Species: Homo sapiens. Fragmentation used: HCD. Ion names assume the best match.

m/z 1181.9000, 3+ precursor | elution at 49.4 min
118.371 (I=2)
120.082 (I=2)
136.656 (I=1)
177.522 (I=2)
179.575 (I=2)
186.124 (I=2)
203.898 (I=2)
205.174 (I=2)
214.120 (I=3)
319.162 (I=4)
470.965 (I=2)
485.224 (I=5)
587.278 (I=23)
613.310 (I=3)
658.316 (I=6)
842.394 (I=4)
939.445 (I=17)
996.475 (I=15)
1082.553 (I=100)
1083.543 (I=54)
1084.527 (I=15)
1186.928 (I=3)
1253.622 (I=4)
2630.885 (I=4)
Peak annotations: {"y5": 587.278, "y6": 658.316, "y8": 842.394, "y9": 939.445, "y10": 996.475, "F immonium": 120.082}
Possible sequences:
1. LKNQDEINKNVMSAFGLTDDQVSGPPSAPAEDR (prob. 60%)